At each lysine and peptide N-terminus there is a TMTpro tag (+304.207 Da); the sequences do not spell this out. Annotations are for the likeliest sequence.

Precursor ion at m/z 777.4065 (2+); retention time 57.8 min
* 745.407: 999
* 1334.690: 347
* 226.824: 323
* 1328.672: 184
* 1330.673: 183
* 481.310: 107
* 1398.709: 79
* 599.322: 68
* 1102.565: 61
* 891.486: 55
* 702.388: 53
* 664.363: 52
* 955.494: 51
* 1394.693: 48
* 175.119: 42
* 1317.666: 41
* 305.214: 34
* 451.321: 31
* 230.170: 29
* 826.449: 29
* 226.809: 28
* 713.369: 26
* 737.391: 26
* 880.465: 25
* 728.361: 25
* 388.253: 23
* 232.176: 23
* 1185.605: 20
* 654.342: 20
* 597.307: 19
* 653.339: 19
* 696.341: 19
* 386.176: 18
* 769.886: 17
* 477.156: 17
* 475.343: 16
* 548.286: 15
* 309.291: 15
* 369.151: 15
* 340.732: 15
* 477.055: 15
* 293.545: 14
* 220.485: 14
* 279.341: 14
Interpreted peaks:
y1	175.12
intact tag	305.21
y3-NH3	386.18
b2	599.32
b3-CH4SO	664.36
y6-NH3	696.34
y6	713.37
b3	728.36
p-CH4SO++	745.41
y7	826.45
b5-CH4SO	891.49
b5	955.49
y9	1102.57
Suggested sequence: M(ox)FEINPVNNR
Estimated probability: 0.90
Mass error: -0.5 ppm; Precursor neutral mass: 1552.798 Da; Stretches of unproven order: P6-N9

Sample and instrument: Protease: trypsin. What were the spectra measured on? Orbitrap Fusion Lumos.